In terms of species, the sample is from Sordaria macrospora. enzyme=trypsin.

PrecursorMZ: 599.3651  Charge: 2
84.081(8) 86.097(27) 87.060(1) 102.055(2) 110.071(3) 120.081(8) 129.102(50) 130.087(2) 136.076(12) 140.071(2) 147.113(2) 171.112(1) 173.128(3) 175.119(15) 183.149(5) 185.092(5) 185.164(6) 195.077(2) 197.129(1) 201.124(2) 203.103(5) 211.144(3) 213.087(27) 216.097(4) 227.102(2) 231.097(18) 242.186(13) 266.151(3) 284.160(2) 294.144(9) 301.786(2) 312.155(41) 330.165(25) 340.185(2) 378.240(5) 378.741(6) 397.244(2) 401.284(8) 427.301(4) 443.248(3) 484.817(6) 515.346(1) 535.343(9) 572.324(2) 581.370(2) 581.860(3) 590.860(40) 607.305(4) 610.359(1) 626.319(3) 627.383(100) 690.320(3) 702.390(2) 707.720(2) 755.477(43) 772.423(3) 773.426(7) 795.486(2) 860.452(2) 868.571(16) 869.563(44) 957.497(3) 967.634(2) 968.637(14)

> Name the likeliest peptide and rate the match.
ETVIKPELIR (0.99)

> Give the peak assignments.
ion	m/z
immonium K-NH3	84.081
immonium L/I	86.097
a1	102.055
internal-TV-CO	173.128
y1	175.119
internal-TV	201.124
a2	203.103
b2-H2O	213.087
internal-PE	227.102
b2	231.097
internal-IK	242.186
b3-H2O	312.155
b3	330.165
internal-PEL	340.185
y6 2+	378.240
y3	401.284
b4	443.248
precursor-NH3 2+	590.860
y5-NH3	610.359
y5	627.383
y6	755.477
y7	868.571
y8	967.634

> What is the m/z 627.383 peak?
m/z 627.383 is due to y5, that is, the last 5 residues (PELIR), charge 1+.